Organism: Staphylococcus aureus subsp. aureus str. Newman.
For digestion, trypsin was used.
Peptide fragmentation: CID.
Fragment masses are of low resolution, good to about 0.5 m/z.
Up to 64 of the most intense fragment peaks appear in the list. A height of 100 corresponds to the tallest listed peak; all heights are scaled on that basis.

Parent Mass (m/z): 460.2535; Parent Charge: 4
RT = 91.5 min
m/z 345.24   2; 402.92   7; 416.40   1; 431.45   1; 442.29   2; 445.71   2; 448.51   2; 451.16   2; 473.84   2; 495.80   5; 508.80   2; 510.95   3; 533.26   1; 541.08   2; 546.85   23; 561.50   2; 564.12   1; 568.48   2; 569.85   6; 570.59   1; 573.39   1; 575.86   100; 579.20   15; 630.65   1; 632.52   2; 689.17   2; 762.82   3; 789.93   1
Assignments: 402.92 is y(7)(2+), 510.95 is y(9)(2+), 689.17 is y(12)(2+), 762.82 is y(13)(2+), 546.85 is y(14)(3+)
Candidate sequences:
1. LSNFLKDSEDKLTSIK | very high
PTMs: none
Calculated monoisotopic mass: 1836.9833 Da
Mass error: +0.9 ppm
Share of listed intensity explained: 20%
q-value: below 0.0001
Taxon: Staphylococcus aureus
Neutral mass: 1836.985 Da
Residues the ladder does not order: L1-S2, L5-D7, S8-E9, D10-K16